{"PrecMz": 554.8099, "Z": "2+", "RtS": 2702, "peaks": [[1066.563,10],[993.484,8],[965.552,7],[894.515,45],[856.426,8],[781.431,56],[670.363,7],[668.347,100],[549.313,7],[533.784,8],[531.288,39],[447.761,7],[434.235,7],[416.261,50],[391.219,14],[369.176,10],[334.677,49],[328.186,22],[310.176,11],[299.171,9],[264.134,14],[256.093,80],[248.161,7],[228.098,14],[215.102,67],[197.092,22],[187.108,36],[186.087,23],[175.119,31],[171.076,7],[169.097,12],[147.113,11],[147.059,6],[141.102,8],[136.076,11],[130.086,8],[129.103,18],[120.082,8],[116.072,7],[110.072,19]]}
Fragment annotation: {"110.072": "immonium H", "116.072": "a1", "175.119": "y1", "187.108": "a2", "197.092": "b2-H2O", "215.102": "b2", "310.176": "b3-H2O", "328.186": "b3", "334.677": "y6++", "391.219": "y7++", "416.261": "y4", "447.761": "y8++", "531.288": "y5", "668.347": "y6", "781.431": "y7", "894.515": "y8", "965.552": "y9"}
Best hit: (ac)-TALIHDGLAR
Probability correct: 0.99
PTMs: acetylation on the N-terminus
Formula: C48H81N15O15
Monoisotopic mass: 1107.6037 Da
Error: +1.4 ppm
Share of listed intensity explained: 66%
Bond coverage: 7 of 9
Precursor neutral mass: 1107.605 Da
Residues whose order the peaks leave open: G7-A9

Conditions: Organism of origin: Homo sapiens. Proteins were cut into peptides with trypsin. Acquired with HCD fragmentation.